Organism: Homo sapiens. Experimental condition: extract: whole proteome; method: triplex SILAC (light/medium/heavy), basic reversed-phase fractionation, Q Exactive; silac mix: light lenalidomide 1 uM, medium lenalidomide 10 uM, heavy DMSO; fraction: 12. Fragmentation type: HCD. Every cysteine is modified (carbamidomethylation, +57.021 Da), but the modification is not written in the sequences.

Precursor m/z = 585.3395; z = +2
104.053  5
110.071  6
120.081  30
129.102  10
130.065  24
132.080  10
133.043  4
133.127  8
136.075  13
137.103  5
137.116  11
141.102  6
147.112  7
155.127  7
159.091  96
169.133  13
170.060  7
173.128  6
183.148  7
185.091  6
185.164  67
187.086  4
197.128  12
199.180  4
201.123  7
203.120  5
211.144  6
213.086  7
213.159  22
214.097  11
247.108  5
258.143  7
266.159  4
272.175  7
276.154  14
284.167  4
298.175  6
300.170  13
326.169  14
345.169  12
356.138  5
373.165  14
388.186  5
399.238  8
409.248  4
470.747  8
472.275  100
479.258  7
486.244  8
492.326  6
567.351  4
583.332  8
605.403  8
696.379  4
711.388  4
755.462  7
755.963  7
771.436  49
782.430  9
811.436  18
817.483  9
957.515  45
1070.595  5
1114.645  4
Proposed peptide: VLWWLPVEK (prob. 0.99)
PTMs: none
Chemical formula: C60H88N12O12
Calculated mass: 1168.6645 Da
Intensity explained: 64%
Bond coverage: 6 of 8
Protein: Inactive C-alpha-formylglycine-generating enzyme 2 (SUMF2, Q8NBJ7)
Position in protein: 115-123
Taxon: Homo sapiens
Observed mass: 1168.664 Da
Ion assignments:
104.053  5 "?"
110.071  6 "?"
120.081  30 "?"
129.102  10 "y1-H2O"
130.065  24 "?"
132.080  10 "?"
133.043  4 "?"
133.127  8 "?"
136.075  13 "?"
137.103  5 "?"
137.116  11 "?"
141.102  6 "?"
147.112  7 "y1"
155.127  7 "?"
159.091  96 "immonium W"
169.133  13 "int. PV-CO"
170.060  7 "?"
173.128  6 "?"
183.148  7 "int. LP-CO"
185.091  6 "?"
185.164  67 "a2"
187.086  4 "?"
197.128  12 "int. PV"
199.180  4 "?"
201.123  7 "?"
203.120  5 "?"
211.144  6 "int. LP"
213.086  7 "?"
213.159  22 "b2"
214.097  11 "?"
247.108  5 "?"
258.143  7 "y2-H2O"
266.159  4 "?"
272.175  7 "int. LW-CO"
276.154  14 "y2"
284.167  4 "?"
298.175  6 "?"
300.170  13 "int. LW"
326.169  14 "int. PVE"
345.169  12 "int. WW-CO"
356.138  5 "?"
373.165  14 "int. WW"
388.186  5 "?"
399.238  8 "b3"
409.248  4 "?"
470.747  8 "y7-NH3^2"
472.275  100 "y4"
479.258  7 "y7^2"
486.244  8 "int. LWW"
492.326  6 "?"
567.351  4 "y5-H2O"
583.332  8 "?"
605.403  8 "?"
696.379  4 "?"
711.388  4 "?"
755.462  7 "?"
755.963  7 "?"
771.436  49 "y6"
782.430  9 "?"
811.436  18 "?"
817.483  9 "?"
957.515  45 "y7"
1070.595  5 "y8"
1114.645  4 "?"